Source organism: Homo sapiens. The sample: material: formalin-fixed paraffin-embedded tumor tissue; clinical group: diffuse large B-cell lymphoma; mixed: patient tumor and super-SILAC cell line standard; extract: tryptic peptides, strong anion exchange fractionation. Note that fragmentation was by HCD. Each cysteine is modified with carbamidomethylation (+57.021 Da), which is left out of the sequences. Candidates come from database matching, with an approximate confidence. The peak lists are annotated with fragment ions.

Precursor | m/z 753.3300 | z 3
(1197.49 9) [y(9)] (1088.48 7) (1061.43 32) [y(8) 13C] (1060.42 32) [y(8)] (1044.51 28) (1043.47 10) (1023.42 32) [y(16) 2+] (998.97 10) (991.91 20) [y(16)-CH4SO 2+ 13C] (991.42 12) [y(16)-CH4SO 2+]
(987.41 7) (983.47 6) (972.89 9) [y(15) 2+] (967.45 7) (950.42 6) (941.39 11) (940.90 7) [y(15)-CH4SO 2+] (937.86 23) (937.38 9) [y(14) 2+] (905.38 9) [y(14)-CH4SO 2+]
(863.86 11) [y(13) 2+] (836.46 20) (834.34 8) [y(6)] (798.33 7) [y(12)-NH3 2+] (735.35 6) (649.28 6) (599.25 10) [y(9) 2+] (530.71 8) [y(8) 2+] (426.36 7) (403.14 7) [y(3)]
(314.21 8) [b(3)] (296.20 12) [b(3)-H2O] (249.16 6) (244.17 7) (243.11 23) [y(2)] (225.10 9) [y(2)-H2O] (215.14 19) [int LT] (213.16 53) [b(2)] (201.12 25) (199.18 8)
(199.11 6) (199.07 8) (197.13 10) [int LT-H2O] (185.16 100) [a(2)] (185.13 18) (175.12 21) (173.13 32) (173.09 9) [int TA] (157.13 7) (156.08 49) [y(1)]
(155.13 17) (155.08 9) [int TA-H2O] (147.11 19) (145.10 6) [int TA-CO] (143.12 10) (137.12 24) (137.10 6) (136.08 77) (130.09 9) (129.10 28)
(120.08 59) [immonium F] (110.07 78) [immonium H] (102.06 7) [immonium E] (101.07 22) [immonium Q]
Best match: VLTAM[Oxidation]NQTWHPEHFFCSH
Confidence: good
Calculated monoisotopic mass: 2256.9833 Da | Bonds covered: 10 of 17 | Protein match: Leupaxin (LPXN, O60711) | Organism: Homo sapiens | Observed mass: 2256.968 Da | Order not shown by the fragments: V1-L2, N6-W9, P11-E12, H13-F15